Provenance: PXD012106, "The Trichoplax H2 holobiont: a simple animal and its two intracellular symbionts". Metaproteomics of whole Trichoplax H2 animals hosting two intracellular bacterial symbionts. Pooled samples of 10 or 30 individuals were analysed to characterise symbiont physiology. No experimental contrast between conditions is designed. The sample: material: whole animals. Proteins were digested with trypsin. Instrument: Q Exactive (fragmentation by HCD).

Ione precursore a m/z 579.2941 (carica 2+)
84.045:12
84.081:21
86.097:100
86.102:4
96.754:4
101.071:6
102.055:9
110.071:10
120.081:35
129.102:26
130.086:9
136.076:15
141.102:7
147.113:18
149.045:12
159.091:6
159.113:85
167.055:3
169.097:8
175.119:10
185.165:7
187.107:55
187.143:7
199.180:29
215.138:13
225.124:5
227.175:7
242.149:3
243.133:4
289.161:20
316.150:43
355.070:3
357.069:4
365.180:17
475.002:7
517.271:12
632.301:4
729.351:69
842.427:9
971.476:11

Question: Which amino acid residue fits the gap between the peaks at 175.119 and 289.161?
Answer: Observed 114.042, residue mass 114.043, matched to asparagine (N).

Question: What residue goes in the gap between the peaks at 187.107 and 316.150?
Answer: The spacing comes out at 129.043. That corresponds to glutamate (E), residue mass 129.043.

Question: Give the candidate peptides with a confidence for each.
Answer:
1) SVELPDLDNR, confident

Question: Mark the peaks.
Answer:
y1 175.119
y2 289.161
y4 517.271
y5 632.301
y6 729.351
y6^2+ 365.180
y7 842.427
y8 971.476
b2 187.107
b3 316.150
b2-18 169.097
a2 159.113
int EL-28 215.138
int EL-18 225.124
int EL 243.133
immonium E-18 84.045
immonium L/I 86.097
immonium E 102.055

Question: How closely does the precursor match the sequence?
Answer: m/z (calc) = 579.2935; error = +1.1 ppm.

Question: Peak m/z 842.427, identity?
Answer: m/z 842.427 is identified as y7, representing the last 7 residues (LPDLDNR), charge 1+.

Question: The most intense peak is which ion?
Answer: That's immonium L/I at m/z 86.097, in other words the immonium ion of leucine or isoleucine.